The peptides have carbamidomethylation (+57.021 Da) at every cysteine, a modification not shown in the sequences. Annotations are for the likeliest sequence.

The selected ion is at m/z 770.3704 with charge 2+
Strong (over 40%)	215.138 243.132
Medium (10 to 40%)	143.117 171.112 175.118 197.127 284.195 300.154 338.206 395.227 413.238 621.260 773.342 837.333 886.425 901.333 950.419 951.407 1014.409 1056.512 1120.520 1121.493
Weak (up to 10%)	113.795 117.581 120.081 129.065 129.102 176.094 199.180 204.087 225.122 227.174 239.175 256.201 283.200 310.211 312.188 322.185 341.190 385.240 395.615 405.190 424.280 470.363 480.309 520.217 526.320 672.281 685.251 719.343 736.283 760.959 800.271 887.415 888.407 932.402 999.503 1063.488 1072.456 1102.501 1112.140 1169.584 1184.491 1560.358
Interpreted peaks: 175.12: y1 +R | 685.25: y5 | 901.33: y7 +TD | 1014.41: y8 +L | 243.13: b2 +EI | 413.24: b4 +IG | 526.32: b5 +I | 405.19: y3-CH4SO | 520.22: y4-CH4SO | 621.26: y5-CH4SO | 736.28: y6-CH4SO | 837.33: y7-CH4SO | 950.42: y8-CH4SO | 1120.52: y10-CH4SO | 225.12: b2-H2O | 338.21: b3-H2O | 395.23: b4-H2O | 215.14: a2 | 385.24: a4 | 284.20: internal-IIG
Matches:
1. EIIGILTDTDM(+15.99)M(+15.99)R, very high
PTMs: oxidation on M11 and oxidation on M12 | Error: -3.8 ppm | Bonds covered: 6 of 12 | Residues whose order the peaks leave open: E1-I2, I3-G4, T7-D8, T9-M12

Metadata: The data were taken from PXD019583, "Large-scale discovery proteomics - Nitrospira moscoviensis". The sample under study is from Nitrospira moscoviensis. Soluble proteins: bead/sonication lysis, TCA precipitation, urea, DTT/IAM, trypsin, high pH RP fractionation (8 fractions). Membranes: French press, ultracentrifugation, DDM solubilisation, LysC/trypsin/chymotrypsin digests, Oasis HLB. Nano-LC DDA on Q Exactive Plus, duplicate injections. Sample details: run type: fraction series; strain: M-1; genome: NZ_CP011801.1; material: cells; medium: NOB mineral salts medium with nitrite; setting: membrane bioreactor, steady state; extract: soluble protein fraction, high pH reversed-phase fractionated; fraction: high pH fraction 5. Digestion was done with trypsin.